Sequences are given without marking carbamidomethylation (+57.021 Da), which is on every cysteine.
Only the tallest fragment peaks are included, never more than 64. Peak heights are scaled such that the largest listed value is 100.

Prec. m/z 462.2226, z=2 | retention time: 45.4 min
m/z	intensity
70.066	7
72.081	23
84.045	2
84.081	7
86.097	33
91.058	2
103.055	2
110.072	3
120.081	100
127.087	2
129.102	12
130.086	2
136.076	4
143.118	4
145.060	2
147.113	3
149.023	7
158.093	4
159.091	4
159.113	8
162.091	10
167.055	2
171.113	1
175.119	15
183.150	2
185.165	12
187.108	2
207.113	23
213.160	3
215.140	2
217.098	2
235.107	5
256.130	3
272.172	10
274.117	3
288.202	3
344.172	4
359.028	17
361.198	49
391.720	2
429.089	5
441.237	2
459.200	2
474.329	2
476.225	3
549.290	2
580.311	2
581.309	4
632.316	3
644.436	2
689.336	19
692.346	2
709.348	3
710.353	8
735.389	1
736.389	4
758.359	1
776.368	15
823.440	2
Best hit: FSGGVDWR, near certain, 99%
Monoisotopic mass: 922.4297 Da
Precursor error: +1.0 ppm
Intensity explained: 57%
Bond coverage: 6 of 7
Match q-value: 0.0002
Observed mass: 922.431 Da
Ions assigned: 72.081 = Imm-V; 120.081 = Imm-F; 145.060 = internal SG; 158.093 = y_1-NH3; 159.091 = Imm-W; 175.119 = y_1; 207.113 = a_2; 217.098 = b_2-H2O; 235.107 = b_2; 274.117 = b_3-H2O; 344.172 = y_2-NH3; 361.198 = y_2; 459.200 = y_3-NH3; 476.225 = y_3; 632.316 = y_5; 689.336 = y_6; 758.359 = y_7-H2O; 776.368 = y_7

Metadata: Sample organism: Dreissena polymorpha. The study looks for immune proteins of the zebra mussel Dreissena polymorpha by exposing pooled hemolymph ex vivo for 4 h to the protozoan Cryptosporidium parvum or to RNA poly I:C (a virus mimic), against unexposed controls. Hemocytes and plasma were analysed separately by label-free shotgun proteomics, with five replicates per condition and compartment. The peptides result from digestion with trypsin. The instrument used was Q Exactive HF.